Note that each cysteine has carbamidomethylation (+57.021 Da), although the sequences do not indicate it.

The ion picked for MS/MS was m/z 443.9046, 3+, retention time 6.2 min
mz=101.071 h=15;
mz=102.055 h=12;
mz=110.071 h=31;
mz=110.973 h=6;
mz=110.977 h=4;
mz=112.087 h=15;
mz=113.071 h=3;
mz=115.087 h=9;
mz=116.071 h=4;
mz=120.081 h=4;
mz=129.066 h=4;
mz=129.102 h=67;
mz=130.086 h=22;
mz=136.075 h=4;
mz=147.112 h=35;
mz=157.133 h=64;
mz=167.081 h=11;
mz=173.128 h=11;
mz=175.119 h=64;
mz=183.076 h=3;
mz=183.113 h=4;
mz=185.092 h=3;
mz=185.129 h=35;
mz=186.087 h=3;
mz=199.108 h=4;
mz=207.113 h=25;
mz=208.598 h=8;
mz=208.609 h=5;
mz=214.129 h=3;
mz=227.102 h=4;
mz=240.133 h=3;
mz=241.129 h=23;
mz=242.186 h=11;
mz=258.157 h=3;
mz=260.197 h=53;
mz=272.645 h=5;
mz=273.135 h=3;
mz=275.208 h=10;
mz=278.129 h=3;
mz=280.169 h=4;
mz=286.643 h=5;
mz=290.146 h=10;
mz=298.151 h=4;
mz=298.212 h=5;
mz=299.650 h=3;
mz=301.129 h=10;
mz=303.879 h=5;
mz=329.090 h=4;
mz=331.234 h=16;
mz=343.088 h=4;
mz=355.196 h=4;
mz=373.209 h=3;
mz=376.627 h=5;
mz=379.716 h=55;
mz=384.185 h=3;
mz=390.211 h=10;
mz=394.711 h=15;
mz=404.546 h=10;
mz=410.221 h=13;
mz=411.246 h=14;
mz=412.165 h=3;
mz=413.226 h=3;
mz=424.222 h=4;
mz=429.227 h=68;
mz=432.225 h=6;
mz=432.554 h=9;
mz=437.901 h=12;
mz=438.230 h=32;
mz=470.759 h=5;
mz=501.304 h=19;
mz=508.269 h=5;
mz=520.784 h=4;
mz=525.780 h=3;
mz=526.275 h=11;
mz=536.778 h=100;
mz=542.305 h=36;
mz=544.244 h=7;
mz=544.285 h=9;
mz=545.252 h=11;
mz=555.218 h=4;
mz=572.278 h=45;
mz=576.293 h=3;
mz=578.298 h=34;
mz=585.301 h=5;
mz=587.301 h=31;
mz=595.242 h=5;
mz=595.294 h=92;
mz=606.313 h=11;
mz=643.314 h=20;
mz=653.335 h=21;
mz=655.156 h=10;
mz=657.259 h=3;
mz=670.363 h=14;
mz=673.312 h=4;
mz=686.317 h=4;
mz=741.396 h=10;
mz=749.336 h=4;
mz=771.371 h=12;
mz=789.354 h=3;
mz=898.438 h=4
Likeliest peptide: TRGQEAQLRDR (high)
PTMs: none
Calculated mass: 1328.6909 Da
Precursor mass error: +0.8 ppm
Matched intensity: 38%
Bonds covered: 8 of 10
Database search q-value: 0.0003
Protein match: Nuclear receptor-interacting protein 2 (NRIP2, Q9BQI9)
Precursor neutral mass: 1328.692 Da
Order not fixed by the main ion series: Q4-E5, L8-R9
Ion assignments: 101.071 immonium Q, 102.055 immonium E, 112.087 immonium R-NH3, 175.119 y1, 241.129 b2-NH3, 258.157 b2, 278.129 b5-NH3^2+, 280.169 y4^2+, 286.643 b5^2+, 290.146 y2, 298.151 b3-NH3, 379.716 y6^2+, 410.221 y10^3+, 437.901 p-H2O^3+, 438.230 p-NH3^3+, 508.269 y8^2+, 520.784 b9^2+, 536.778 y9^2+, 542.305 y4-NH3, 544.285 a5, 572.278 b5, 578.298 b10^2+, 606.313 y10-NH3^2+, 643.314 b6, 670.363 y5-NH3, 741.396 y6-NH3, 771.371 b7

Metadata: Organism(s): Homo sapiens. The sample: material: right atrium biopsy; clinical group: mitral valve regurgitation; fraction: 7. The proteins were cleaved with trypsin. Instrument: Q Exactive; fragmentation: HCD.